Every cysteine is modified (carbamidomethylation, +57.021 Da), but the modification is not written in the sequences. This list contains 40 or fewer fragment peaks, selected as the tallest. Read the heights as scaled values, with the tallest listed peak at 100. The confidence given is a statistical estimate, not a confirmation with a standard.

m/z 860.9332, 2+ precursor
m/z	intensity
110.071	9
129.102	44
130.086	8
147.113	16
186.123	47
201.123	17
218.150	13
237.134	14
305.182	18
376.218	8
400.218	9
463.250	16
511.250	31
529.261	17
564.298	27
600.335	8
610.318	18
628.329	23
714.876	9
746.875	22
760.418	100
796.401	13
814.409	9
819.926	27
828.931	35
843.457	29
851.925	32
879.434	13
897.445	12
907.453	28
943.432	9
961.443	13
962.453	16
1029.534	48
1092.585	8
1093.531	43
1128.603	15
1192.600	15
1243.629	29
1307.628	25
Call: EVGKDVWM(ox)PVTSASAK
ID confidence: 99%
Could also be: nothing close
Modifications: oxidation on M8; Theoretical neutral mass: 1719.8502 Da; Precursor error: +1.0 ppm; Intensity explained: 91%; Bonds covered: 12 of 15; Taxon: Homo sapiens
Fragment assignments: 147.11 = y(1), 218.15 = y(2), 305.18 = y(3), 376.22 = y(4), 463.25 = y(5), 564.30 = y(6), 760.42 = y(8), 907.45 = y(9), 1093.53 = y(10), 1192.60 = y(11), 1307.63 = y(12), 746.88 = y(14)²⁺, 529.26 = b(5), 628.33 = b(6), 814.41 = b(7), 961.44 = b(8), 129.10 = y(1)-H2O, 130.09 = y(1)-NH3, 843.46 = y(9)-CH4SO, 1029.53 = y(10)-CH4SO, 1128.60 = y(11)-CH4SO, 1243.63 = y(12)-CH4SO, 714.88 = y(14)-CH4SO²⁺, 511.25 = b(5)-H2O, 610.32 = b(6)-H2O, 897.45 = b(8)-CH4SO, 943.43 = b(8)-H2O, 201.12 = a(2), 600.34 = a(6), 828.93 = precursor-CH4SO²⁺, 851.93 = precursor-H2O²⁺, 186.12 = internal-GK, 400.22 = internal-VGKD, 962.45 = b(8) M+1

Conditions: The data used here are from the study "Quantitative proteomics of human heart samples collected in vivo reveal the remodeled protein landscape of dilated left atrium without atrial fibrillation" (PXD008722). Source species: Homo sapiens. Sample conditions: material: right atrium biopsy; clinical group: mitral valve regurgitation; fraction: 11. The peptides result from digestion with trypsin. Peptides were fragmented with HCD and the spectra were recorded on Q Exactive.